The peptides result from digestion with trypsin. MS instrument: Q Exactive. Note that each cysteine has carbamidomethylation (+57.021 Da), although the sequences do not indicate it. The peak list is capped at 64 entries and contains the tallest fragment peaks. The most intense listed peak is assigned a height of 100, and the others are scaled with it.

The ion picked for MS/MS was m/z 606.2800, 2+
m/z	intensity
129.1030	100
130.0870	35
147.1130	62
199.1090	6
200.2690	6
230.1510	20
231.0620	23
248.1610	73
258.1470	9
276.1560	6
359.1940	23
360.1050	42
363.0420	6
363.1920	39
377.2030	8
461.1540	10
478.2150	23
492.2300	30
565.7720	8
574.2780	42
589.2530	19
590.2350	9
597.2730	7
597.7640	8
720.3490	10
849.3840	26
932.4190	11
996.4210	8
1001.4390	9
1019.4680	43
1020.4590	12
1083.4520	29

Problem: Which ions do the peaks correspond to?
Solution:
mz,ion
147.1130,y1 +K
276.1560,y2 +E
363.1920,y3 +S
478.2150,y4 +D
720.3490,y6 +EL
849.3840,y7 +E
996.4210,y8 +M[Oxidation]
1083.4520,y9 +S
129.1030,y1-H2O
130.0870,y1-NH3
258.1470,y2-H2O
574.2780,y5-NH3
932.4190,y8-CH4SO
199.1090,b2-NH3
1001.4390,b9-CH4SO
597.2730,prec-H2O^2
597.7640,prec-NH3^2

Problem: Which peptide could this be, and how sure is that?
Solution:
#1 KSM[Oxidation]EELDSEK	confident, 99%

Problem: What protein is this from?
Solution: Ferredoxin--nitrite reductase, chloroplastic (NIR1, Q39161), residues 94 to 103; number of other genes with the same peptide: 3.